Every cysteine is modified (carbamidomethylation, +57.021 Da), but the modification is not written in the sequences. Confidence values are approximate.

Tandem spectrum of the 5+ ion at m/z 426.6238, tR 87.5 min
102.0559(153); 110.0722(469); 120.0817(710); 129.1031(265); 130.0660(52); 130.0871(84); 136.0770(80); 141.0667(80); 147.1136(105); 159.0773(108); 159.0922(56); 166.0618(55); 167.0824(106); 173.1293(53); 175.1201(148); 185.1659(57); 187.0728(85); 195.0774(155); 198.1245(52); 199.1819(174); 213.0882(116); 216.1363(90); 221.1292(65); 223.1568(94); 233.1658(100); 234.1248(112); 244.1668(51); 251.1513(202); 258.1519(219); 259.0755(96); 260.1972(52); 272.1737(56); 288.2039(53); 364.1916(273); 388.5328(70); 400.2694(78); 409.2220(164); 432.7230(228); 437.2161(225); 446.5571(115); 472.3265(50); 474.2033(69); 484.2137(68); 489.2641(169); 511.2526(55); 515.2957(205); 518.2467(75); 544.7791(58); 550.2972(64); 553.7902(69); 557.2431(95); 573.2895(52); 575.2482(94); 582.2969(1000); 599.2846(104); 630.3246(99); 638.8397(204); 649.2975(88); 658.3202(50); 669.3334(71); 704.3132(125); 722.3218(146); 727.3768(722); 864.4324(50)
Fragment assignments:
y1: 147.1136
y2: 244.1668
y3: 400.2694
y4: 515.2957
y4++: 258.1519
y5: 630.3246
y6: 727.3768
y6++: 364.1916
y7: 864.4324
y7++: 432.7230
y8++: 489.2641
y9++: 553.7902
y10++: 582.2969
y10+++: 388.5328
y11++: 638.8397
y1-H2O: 129.1031
y1-NH3: 130.0871
y9-H2O++: 544.7791
y10-H2O++: 573.2895
b2-CH4SO: 213.0882
b2-H2O: 259.0755
b4-H2O: 474.2033
b5-H2O: 575.2482
b6-H2O: 722.3218
a1: 102.0559
internal-GE-CO: 159.0773
internal-GE: 187.0728
internal-SK-H2O: 198.1245
internal-SK: 216.1363
internal-LH-CO: 223.1568
internal-LH: 251.1513
internal-GELH: 437.2161
internal-PDDR: 484.2137
immonium H: 110.0722
immonium F: 120.0817
Proposed sequence: EM[+15.9949]SKTFIIGELHPDDRPK [99%]
Formula: C93H149N25O30S
Calculated mass: 2128.0623 Da
Precursor error: +9.5 ppm
Matched intensity: 73%
Bonds covered: 11 of 17
Protein match: Cytochrome b5 (CYB5A, P00167)
Species: Homo sapiens
Stretches of unproven order: E1-I7

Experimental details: Sample organism: Homo sapiens. Conditions of this sample: method: Q Exactive, LC-MS/MS. For digestion, trypsin was used. Note that fragmentation was by HCD.